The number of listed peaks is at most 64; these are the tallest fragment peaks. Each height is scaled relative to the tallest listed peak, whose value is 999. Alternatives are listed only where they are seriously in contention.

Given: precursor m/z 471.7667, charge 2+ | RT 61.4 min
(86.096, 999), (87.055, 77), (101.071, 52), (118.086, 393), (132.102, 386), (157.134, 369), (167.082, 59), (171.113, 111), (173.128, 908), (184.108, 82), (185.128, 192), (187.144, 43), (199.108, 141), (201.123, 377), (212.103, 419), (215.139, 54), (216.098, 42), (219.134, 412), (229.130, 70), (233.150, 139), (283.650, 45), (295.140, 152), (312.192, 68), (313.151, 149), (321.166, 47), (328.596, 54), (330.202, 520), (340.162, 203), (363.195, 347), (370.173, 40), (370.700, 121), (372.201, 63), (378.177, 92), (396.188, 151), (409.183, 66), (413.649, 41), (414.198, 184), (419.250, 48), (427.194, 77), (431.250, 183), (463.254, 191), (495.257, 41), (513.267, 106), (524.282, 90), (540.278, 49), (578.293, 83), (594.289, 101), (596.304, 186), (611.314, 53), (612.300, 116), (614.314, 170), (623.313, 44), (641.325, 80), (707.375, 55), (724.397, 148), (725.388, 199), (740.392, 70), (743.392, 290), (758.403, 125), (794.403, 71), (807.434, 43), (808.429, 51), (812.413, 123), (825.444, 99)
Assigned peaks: {"118.086": "y1", "219.134": "y2", "419.250": "y4", "758.403": "y7", "185.128": "b2", "524.282": "b5", "611.314": "b6", "724.397": "b7", "825.444": "b8", "201.123": "y2-18", "740.392": "y7-18", "594.289": "b6-17", "707.375": "b7-17", "807.434": "b8-18", "157.134": "a2", "463.254": "precursor-17(2+)", "340.162": "internal PNQ", "427.194": "internal PNQS", "540.278": "internal PNQSL", "641.325": "internal PNQSLT", "86.096": "Imm-L/I", "87.055": "Imm-N", "101.071": "Imm-Q"}
Proposed peptide: ALPNQSLTV
Match probability: 99%
Theoretical neutral mass: 941.5182 Da; Intensity explained: 41%; Bonds covered: 5 of 8; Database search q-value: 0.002; Protein match: Biorientation of chromosomes in cell division protein 1-like 1 (BOD1L1, Q8NFC6)
Further peaks fit a co-eluting peptide: SLPNTTPTI, charge 2, m/z 472.26; its peaks: y1 132.102, y2 233.150, y3 330.202, y4 431.250, b5 513.267, b6 614.314, y7 743.392, b8 812.413

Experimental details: Origin (species): Homo sapiens. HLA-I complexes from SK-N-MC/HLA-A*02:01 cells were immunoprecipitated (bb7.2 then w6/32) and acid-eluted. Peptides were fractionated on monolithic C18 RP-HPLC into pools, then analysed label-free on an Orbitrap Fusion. Recorded for this sample: run type: fraction series; strain: SK-N-MC expressing HLA-A*02:01; material: cells; health: Ewing sarcoma; treatment: interferon gamma; dose: 100 IU/mL; time: 24 h; extract: HLA class I peptides (bb7.2 immunoprecipitation); fraction: 6. No protease step here; the peptides were measured undigested. The measurements used Orbitrap Fusion as the mass spectrometer and HCD for fragmentation.